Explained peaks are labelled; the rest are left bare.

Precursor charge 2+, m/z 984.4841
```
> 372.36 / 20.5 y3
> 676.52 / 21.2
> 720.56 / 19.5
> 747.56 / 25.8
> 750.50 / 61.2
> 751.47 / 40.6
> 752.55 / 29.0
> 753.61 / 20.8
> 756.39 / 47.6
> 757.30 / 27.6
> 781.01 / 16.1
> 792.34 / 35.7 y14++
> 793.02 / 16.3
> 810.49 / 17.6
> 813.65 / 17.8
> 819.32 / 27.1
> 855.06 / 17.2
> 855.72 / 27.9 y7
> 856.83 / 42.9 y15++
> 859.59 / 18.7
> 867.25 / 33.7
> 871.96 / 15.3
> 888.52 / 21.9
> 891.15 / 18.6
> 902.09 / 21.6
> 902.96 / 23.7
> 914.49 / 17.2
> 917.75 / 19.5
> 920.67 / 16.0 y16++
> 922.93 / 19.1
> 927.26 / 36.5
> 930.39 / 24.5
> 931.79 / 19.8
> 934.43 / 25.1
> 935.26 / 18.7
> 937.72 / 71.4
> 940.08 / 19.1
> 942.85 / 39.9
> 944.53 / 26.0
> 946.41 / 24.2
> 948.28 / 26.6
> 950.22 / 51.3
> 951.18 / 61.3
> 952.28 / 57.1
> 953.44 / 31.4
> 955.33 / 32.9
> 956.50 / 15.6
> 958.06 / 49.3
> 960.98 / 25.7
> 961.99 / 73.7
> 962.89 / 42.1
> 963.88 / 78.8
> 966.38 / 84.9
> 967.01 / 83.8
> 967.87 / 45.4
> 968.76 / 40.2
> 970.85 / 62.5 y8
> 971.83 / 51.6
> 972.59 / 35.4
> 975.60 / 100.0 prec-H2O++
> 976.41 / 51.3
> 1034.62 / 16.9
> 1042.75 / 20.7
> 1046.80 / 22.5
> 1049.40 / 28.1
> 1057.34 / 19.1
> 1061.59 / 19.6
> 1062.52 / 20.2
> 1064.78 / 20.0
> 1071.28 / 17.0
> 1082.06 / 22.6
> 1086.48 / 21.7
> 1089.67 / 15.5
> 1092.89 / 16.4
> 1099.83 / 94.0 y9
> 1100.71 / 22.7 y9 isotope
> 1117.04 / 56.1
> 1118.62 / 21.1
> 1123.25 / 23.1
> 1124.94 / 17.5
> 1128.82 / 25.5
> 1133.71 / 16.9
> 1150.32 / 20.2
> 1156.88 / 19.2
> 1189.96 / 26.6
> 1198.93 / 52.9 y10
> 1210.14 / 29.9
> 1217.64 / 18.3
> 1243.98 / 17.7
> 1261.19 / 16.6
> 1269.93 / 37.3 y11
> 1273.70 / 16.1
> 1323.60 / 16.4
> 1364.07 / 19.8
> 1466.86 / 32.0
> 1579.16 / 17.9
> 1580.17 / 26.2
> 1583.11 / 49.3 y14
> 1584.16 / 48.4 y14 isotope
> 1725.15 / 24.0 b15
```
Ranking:
#1 QQEPSEAVEDEQLLQPK (confidence 0.99)
Modifications: none
Formula: C83H134N22O33
Calculated mass: 1966.9484 Da
Error: +2.7 ppm
Backbone bonds with an ion: 10 of 16
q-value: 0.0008
Source protein: Peroxin/Ferlin domain-containing protein (SELMODRAFT_447723, D8T1T1)
Organism: Selaginella moellendorffii

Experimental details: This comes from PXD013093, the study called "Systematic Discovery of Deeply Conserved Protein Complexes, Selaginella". The origin of the sample is Selaginella moellendorffii. Sample details: run type: fraction series; material: green tissue; extract: native protein extract, size exclusion chromatography; fraction: SEC fraction 04. The enzyme used for digestion was trypsin. Spectra from Orbitrap Fusion Lumos. MS2 resolution: low (0.5 m/z tolerance).